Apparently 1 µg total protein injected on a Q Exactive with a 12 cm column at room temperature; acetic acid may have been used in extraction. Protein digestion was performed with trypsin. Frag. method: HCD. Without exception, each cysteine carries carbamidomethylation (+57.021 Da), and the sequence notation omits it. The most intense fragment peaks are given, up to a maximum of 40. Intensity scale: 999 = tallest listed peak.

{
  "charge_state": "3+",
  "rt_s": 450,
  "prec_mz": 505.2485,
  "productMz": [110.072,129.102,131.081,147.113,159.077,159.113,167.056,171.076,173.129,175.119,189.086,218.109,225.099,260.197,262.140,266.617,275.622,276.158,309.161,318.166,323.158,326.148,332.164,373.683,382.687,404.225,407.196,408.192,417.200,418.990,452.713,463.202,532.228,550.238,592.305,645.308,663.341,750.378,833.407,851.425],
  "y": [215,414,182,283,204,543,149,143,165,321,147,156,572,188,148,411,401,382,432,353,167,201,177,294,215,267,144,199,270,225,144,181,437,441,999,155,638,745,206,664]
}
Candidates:
1) SHTHSITSASTQTR (prob. 90%)
Monoisotopic mass: 1512.7281 Da
Precursor error: -2.9 ppm
Explained intensity: 70%
Bonds covered: 10 of 13
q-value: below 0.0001
Neutral mass: 1512.724 Da
Order taken from the database: S1-H2, S10-T11, Q12-T13
What each peak is: 110.072 is imm. H | 131.081 is int SA-CO | 159.077 is int SA | 171.076 is int TS-H2O | 175.119 is y1 | 189.086 is int TS | 225.099 is b2 | 266.617 is b5-H2O^2 | 275.622 is b5^2 | 323.158 is b6-H2O^2 | 326.148 is b3 | 332.164 is b6^2 | 373.683 is b7-H2O^2 | 382.687 is b7^2 | 404.225 is y3 | 417.200 is b8-H2O^2 | 452.713 is b9-H2O^2 | 463.202 is b4 | 532.228 is b5-H2O | 550.238 is b5 | 592.305 is y5 | 645.308 is b6-H2O | 663.341 is y6 | 750.378 is y7 | 833.407 is y8-H2O | 851.425 is y8